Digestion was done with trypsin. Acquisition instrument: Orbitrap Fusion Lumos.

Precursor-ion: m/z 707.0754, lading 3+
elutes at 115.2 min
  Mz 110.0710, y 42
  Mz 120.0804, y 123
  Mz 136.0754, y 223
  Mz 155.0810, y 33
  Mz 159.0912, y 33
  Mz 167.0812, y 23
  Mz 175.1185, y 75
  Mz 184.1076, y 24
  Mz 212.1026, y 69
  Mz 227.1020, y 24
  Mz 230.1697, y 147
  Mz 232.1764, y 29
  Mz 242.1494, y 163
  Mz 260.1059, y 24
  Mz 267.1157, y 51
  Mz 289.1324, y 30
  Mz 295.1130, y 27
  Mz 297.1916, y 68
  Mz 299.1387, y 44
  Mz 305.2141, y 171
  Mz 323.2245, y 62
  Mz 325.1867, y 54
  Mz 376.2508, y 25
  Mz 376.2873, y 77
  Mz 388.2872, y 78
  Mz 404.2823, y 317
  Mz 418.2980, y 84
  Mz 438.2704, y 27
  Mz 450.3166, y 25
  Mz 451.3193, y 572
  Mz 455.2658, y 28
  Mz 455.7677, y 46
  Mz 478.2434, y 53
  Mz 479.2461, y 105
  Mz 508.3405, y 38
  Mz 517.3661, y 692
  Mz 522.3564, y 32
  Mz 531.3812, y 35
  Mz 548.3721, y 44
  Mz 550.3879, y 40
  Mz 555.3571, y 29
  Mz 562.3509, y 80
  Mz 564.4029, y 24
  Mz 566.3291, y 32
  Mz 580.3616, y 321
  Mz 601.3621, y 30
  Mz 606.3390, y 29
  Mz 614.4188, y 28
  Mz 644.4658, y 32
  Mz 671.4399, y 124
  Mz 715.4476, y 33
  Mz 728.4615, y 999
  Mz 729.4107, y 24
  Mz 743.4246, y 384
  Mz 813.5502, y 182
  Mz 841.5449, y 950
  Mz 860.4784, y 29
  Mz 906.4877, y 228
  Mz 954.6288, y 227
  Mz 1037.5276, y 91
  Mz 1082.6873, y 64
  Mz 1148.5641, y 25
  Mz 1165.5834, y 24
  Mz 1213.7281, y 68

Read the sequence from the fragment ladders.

The uncharged mass of the precursor at m/z 707.0754 (3+) is 2118.204 Da.

The y series goes from the C-terminus, and its starting value is water plus a proton (19.018):
y1 451.3193: +432.3015 = K(+304.21)
y2 580.3616: +129.0423 = E
y3 743.4246: +163.0630 = Y
y4 906.4877: +163.0631 = Y
y5 1037.5276: +131.0399 = M
y6 1165.5834: +128.0558 = Q
From the last y ion to the whole peptide (MH+): 953.63 = an unassigned stretch

b ladder as read from the N-terminus, with a proton (1.007) as the base:
b1 404.2823: +403.2750 = V with the terminal +304.21
b2 517.3661: +113.0838 = L/I
b3 614.4188: +97.0527 = P
b4 671.4399: +57.0211 = G
b5 728.4615: +57.0216 = G
b6 841.5449: +113.0834 = L/I
b7 954.6288: +113.0839 = L/I
b8 1082.6873: +128.0585 = Q
b9 1213.7281: +131.0408 = M

Peptide matched to the spectrum: (+304.21)-VLPGGILQMYYEK(+304.21), computed mass 2118.204 Da. Telling L from I takes more than these masses.

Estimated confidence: high, 99%
Peaks accounted for: 451.3193 (y1) | 580.3616 (y2) | 743.4246 (y3) | 906.4877 (y4) | 1037.5276 (y5) | 1165.5834 (y6) | 404.2823 (b1) | 517.3661 (b2) | 614.4188 (b3) | 671.4399 (b4) | 728.4615 (b5) | 841.5449 (b6) | 954.6288 (b7) | 1082.6873 (b8) | 1213.7281 (b9) | 562.3509 (y2-18) | 1148.5641 (y6-17) | 376.2873 (a1) | 813.5502 (a6) | 155.0810 (internal-PG) | 212.1026 (internal-PGG) | 242.1494 (internal-LQ) | 260.1059 (internal-QM) | 267.1157 (internal-MY-28) | 295.1130 (internal-MY) | 325.1867 (internal-LPGG) | 438.2704 (internal-PGGIL) | 566.3291 (internal-PGGILQ) | 136.0754 (imm(Y)) | 305.2141 (cleaved tag)